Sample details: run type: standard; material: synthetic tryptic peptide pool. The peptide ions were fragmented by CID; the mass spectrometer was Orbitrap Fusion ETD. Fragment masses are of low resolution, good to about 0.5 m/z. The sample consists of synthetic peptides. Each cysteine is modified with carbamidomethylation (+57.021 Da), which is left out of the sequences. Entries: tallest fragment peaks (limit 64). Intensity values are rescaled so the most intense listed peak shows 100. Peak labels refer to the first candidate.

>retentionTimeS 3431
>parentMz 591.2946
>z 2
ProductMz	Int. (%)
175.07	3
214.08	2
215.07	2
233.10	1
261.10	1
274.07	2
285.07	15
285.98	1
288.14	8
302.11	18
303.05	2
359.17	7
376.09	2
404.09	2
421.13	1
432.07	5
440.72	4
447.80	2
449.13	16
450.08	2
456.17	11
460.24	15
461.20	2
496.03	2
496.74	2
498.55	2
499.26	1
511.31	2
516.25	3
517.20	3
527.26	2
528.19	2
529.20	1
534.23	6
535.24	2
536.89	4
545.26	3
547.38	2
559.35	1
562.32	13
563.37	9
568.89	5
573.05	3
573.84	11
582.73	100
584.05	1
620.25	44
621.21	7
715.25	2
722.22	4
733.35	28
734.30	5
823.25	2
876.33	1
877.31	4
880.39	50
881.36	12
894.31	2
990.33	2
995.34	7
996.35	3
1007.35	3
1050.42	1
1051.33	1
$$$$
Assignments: 175.07 y1; 288.14 y2; 359.17 y3; 460.24 y4; 620.25 y5; 733.35 y6; 880.39 y7; 440.72 y7 2+; 995.34 y8; 302.11 b2; 449.13 b3; 562.32 b4; 722.22 b5; 823.25 b6; 894.31 b7; 1007.35 b8; 285.07 b2-NH3; 876.33 b7-H2O; 877.31 b7-NH3; 534.23 a4; 450.08 b3 isotope; 461.20 y4 isotope; 621.21 y5 isotope; 734.30 y6 isotope; 881.36 y7 isotope; 996.35 y8 isotope
Rank 1: WDFLCTALR [99%]
Mods: only the fixed ones
Chemical formula: C54H80N14O14S
Precursor error: +4.0 ppm
Explained intensity: 58%
Termini: one end was not made by the enzyme
Order not fixed by the main ion series: none